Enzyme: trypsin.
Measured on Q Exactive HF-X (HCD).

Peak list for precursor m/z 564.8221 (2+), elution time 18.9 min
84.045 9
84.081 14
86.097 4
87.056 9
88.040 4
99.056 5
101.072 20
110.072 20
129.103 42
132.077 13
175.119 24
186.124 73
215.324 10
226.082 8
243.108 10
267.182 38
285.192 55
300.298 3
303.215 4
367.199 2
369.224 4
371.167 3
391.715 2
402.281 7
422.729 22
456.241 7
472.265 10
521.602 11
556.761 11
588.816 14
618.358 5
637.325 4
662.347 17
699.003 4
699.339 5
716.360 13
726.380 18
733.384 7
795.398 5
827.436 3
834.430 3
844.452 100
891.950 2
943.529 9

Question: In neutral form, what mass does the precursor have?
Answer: 1127.630 Da; that is (m/z − 1.00728) times 2.

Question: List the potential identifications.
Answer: GKVPEESVRK (almost certain)

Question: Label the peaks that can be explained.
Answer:
844.452,y7
186.124,b2
285.192,b3
129.103,y1-H2O
267.182,b3-H2O
422.729,y7++
84.081,K-NH3 immonium
472.265,y8++
943.529,y8
84.045,E-H2O immonium
402.281,y3
618.358,y5
303.215,y2
827.436,y7-NH3

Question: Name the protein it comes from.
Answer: Protein deacetylase HDAC6 (Hdac6, Q9Z2V5), residues 871 to 880.

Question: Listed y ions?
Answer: y2, y3, y5, y7 and y8.

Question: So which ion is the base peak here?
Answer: m/z 844.452 is identified as y7, representing the last 7 residues (PEESVRK), charge 1+.